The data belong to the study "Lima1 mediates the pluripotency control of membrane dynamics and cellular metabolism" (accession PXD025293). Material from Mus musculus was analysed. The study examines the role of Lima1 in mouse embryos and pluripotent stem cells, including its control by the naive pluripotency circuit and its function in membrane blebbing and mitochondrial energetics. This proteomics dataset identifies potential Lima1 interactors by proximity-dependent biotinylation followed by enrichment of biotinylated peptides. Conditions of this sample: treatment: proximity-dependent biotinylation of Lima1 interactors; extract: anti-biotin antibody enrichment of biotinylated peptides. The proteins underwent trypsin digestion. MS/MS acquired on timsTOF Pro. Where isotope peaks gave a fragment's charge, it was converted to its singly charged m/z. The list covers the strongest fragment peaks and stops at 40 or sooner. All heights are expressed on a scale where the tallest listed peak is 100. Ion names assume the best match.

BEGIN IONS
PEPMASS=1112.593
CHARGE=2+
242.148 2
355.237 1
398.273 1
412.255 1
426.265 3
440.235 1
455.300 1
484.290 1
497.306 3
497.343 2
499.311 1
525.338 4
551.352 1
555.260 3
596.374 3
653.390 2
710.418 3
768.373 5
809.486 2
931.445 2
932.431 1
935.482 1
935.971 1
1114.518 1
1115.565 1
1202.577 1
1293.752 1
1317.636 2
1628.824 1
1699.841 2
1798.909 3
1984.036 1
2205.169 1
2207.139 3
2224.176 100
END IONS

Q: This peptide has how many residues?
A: 23 amino acid residues.

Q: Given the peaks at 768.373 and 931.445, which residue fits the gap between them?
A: It works out to 163.072, which fits tyrosine (Y) (residue mass 163.063).

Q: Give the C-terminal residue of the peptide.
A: Residue: arginine (R).

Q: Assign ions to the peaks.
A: 2224.176 parent, 768.373 y7, 525.338 b6, 426.265 b5, 710.418 b9, 596.374 b7, 1798.909 y18, 555.260 y5, 242.148 b3, 1699.841 y17, 497.343 a6, 809.486 b10, 653.390 b8, 931.445 y8, 398.273 a5, 1115.565 y10, 440.235 y4, 355.237 b4, 935.482 y19²⁺, 1628.824 y16, 1293.752 b15, 1202.577 y11

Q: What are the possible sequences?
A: GLALAVAGGVVNSALYNVDAGHR
Probability: 0.99

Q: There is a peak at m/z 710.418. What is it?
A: It is b9 at m/z 710.418: the first 9 residues (GLALAVAGG), charge 1+.

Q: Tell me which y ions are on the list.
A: y4, y5, y7, y8, y10, y11, y16, y17, y18 and y19.

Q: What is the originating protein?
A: Prohibitin 1 (Phb1, P67778), residues 13 to 35.

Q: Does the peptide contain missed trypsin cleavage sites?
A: Zero missed sites.